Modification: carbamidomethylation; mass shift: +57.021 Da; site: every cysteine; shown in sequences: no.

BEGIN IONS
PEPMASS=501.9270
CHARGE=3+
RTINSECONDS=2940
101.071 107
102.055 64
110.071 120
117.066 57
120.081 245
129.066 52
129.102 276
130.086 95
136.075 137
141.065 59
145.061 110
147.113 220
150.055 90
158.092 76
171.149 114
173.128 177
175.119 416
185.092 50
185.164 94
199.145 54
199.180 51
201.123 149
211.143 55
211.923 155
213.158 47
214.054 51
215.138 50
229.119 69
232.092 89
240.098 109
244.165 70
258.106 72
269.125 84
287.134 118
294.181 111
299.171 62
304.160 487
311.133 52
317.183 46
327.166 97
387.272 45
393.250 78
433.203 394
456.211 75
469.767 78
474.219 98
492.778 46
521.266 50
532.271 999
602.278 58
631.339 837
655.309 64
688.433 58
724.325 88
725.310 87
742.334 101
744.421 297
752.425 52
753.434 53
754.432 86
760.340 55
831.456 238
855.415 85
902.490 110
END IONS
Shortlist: {"SGSIEQASLVVEER": "99%"}
Modifications: none | Chemical formula: C62H106N18O25 | Precursor error: +1.0 ppm | Bonds covered: 11 of 13 | Stretches of unproven order: S1-G2, I4-E5
Labelled peaks: 101.071 imm(Q), 102.055 imm(E), 117.066 a2, 145.061 b2, 158.092 y1-NH3, 171.149 int. VV-CO, 173.128 int. SI-CO, 175.119 y1, 185.164 int. LV-CO, 199.145 int. VV, 201.123 int. SI, 213.158 int. LV, 229.119 int. VE, 232.092 b3, 240.098 int. EQ-H2O, 258.106 int. EQ, 287.134 y2-NH3, 304.160 y2, 327.166 b4-H2O, 433.203 y3, 456.211 b5-H2O, 474.219 b5, 532.271 y4, 602.278 b6, 631.339 y5, 655.309 b7-H2O, 742.334 b8-H2O, 744.421 y6, 760.340 b8, 831.456 y7, 855.415 b9-H2O, 902.490 y8

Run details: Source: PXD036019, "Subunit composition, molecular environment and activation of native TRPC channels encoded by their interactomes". The study covers Mus musculus and Rattus norvegicus. Experimental condition: material: brain plasma membrane-enriched fraction; genotype: TRPC1 knockout; treatment: affinity purification with anti-TRPC1 antibodies (1A+1B); extract: solubilised in ComplexioLyte CL-91. Proteolytic enzyme: trypsin.